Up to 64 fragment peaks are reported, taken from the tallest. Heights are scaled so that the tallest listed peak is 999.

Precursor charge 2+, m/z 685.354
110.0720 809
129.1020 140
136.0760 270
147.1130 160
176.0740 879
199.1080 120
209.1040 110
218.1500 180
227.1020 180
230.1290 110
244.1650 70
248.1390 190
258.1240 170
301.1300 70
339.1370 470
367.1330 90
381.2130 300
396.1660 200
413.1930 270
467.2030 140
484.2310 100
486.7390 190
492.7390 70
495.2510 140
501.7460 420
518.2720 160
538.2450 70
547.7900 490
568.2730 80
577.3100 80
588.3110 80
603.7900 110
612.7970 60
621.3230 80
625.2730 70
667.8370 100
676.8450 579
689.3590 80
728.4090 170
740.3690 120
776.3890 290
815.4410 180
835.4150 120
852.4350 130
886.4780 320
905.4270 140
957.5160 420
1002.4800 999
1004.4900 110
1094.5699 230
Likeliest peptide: QFHAASPLHYAK
Reliability: 99%
Also possible: n/a
Modified residues: none | Calculated mass: 1368.6939 Da | Backbone bonds with an ion: 10 of 11 | Source protein: BTB/POZ domain-containing protein 17 (Btbd17, Q9DB72) | Position in protein: 291-302 | Taxon: Mus musculus | Specificity: one end was not made by the enzyme
Ion assignments:
110.0720 → immonium H
129.1020 → y1-H2O
136.0760 → immonium Y
147.1130 → y1
209.1040 → HA internal
218.1500 → y2
248.1390 → a2
258.1240 → b2-H2O
301.1300 → HY internal
381.2130 → y3
396.1660 → b3-NH3
413.1930 → b3
467.2030 → b4-NH3
484.2310 → b4
486.7390 → b9-NH3²⁺
495.2510 → b9²⁺
518.2720 → y4
538.2450 → b5-NH3
547.7900 → y10²⁺
568.2730 → b10-NH3²⁺
603.7900 → b11-NH3²⁺
621.3230 → y11²⁺
625.2730 → b6-NH3
676.8450 → prec-NH3²⁺
728.4090 → y6
815.4410 → y7
835.4150 → b8-NH3
852.4350 → b8
886.4780 → y8
957.5160 → y9
1094.5699 → y10

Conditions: Sample organism: Mus musculus. Recorded for this sample: material: brain. The enzyme used for digestion was trypsin. Spectra from Q Exactive.